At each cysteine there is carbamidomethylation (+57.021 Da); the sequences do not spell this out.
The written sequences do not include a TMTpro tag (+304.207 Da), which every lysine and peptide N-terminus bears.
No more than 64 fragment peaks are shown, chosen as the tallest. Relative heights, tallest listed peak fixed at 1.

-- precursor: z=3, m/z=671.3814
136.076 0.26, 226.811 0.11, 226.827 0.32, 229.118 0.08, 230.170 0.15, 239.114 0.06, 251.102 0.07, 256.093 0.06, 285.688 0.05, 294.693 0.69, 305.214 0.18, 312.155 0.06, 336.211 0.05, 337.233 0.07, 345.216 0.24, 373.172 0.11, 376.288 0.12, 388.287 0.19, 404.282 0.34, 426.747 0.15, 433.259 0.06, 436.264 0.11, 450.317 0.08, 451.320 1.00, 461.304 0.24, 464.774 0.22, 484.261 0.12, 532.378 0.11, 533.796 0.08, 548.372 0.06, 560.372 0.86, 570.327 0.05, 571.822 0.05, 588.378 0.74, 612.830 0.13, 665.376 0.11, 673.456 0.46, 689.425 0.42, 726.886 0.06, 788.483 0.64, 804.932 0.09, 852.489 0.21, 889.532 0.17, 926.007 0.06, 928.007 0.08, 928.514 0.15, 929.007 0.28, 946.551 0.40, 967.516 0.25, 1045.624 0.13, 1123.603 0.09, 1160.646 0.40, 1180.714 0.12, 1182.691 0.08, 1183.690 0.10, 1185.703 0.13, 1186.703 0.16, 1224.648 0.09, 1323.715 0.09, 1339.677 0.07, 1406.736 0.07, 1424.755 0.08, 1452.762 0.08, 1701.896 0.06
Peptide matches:
#1 VGVIDTGVDYTHK (0.99)
Mods: only the fixed ones
Theoretical neutral mass: 2011.1235 Da
Share of listed intensity explained: 76%
Backbone bonds with an ion: 12 of 12
Residues the ladder does not order: none
Annotation:
mz,ion
451.32,y1
588.38,y2
294.69,y2^2
689.43,y3
345.22,y3^2
852.49,y4
426.75,y4^2
967.52,y5
484.26,y5^2
533.80,y6^2
1123.60,y7
1224.65,y8
612.83,y8^2
1339.68,y9
1452.76,y10
726.89,y10^2
804.93,y12^2
404.28,b1
461.30,b2
560.37,b3
673.46,b4
788.48,b5
889.53,b6
946.55,b7
1045.62,b8
1160.65,b9
1323.72,b10
1424.76,b11
336.21,y3-18^2
1406.74,b11-18
376.29,a1
532.38,a3
665.38,precursor-18^3
229.12,internal ID
239.11,internal TH
373.17,internal DTGV
136.08,immonium Y
305.21,whole tag

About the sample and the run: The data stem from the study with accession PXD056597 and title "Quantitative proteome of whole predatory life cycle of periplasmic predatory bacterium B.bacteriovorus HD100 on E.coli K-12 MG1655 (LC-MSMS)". Taxon: Bdellovibrio bacteriovorus HD100. Recorded for this sample: strain: HD100 and K-12 MG1655; material: cell pellet; genotype: wild type; medium: Ca/HEPES buffer. Protease for the digest: trypsin. Measured on Orbitrap Fusion Lumos.